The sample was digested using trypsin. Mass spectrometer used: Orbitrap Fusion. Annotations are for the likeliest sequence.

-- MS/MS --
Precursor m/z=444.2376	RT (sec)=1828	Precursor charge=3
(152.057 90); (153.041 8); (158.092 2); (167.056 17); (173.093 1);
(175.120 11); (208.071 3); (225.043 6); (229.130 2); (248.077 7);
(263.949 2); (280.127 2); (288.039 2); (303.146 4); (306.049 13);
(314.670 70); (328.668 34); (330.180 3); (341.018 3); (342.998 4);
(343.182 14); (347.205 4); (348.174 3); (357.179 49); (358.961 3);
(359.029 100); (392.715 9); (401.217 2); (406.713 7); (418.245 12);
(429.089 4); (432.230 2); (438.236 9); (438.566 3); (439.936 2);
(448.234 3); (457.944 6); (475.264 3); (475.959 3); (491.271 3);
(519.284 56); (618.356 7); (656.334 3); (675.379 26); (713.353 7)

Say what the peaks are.
y1 +R 175.120
y3 +TA 347.205
y4 +A 418.245
y5 +T 519.284
y6 +V 618.356
y7 +G 675.379
b6 656.334
b6++ 328.668
b7 +G 713.353
b7++ 357.179
b8++ +V 406.713
y1-NH3 158.092
y2-NH3 229.130
y3-NH3 330.180
y4-NH3 401.217
b2-NH3 303.146
b7-H2O++ 348.174
b9-H2O++ 448.234
precursor-H2O+++ 438.236
precursor-NH3+++ 438.566

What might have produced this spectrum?
YRAAGHGVTATAR
Match probability: 0.99

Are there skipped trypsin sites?
Uncut after R2; total 1.

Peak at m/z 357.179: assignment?
m/z: 357.179 | Ion: b7++ | Description: the first 7 residues (YRAAGHG), charge 2+

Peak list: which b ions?
b6, b7 and b8.